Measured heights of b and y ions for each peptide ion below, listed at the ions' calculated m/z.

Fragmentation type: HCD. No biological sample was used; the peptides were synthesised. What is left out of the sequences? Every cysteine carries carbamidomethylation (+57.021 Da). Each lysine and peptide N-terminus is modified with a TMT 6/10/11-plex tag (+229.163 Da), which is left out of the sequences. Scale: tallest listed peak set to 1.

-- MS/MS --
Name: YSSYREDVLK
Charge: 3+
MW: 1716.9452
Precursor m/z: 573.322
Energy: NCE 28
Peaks
245.184 : 0.012 y_2(2+)
376.276 : 0.259 y_1
393.234 : 0.035 b_1
443.735 : 0.106 b_5(2+)
480.266 : 0.024 b_2
489.360 : 0.259 y_2
508.256 : 0.047 b_6(2+)
565.769 : 1.000 b_7(2+)
576.335 : 0.024 y_7(2+)
588.428 : 0.506 y_3
615.304 : 0.059 b_8(2+)
663.367 : 0.082 y_9(2+)
671.846 : 0.047 b_9(2+)
730.361 : 0.047 b_4
832.498 : 0.047 y_5

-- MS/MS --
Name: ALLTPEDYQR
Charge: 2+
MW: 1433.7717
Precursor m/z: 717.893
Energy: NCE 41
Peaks
175.119 : 0.690 y_1
301.207 : 0.950 b_1
303.178 : 0.090 y_2
414.291 : 0.900 b_2
466.241 : 1.000 y_3
527.375 : 0.670 b_3
581.268 : 0.200 y_4
628.423 : 0.490 b_4
710.310 : 0.020 y_5
807.363 : 0.220 y_6
854.518 : 0.030 b_6
908.411 : 0.070 y_7
969.545 : 0.160 b_7
1021.495 : 0.080 y_8
1134.579 : 0.070 y_9

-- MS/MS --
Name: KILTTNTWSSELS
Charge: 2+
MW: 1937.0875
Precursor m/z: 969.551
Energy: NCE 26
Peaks
219.134 : 0.040 y_2
522.241 : 0.010 y_5
565.371 : 0.050 b_6(2+)
587.428 : 0.050 b_1
615.895 : 0.290 b_7(2+)
700.512 : 0.030 b_2
708.320 : 0.020 y_6
708.934 : 0.250 b_8(2+)
752.450 : 0.350 b_9(2+)
795.966 : 0.170 b_10(2+)
813.596 : 0.050 b_3
860.488 : 1.000 b_11(2+)
914.644 : 0.030 b_4
917.030 : 0.480 b_12(2+)
1015.692 : 0.020 b_5
1129.734 : 0.040 b_6
1230.782 : 0.040 b_7
1416.861 : 0.020 b_8
1503.894 : 0.010 b_9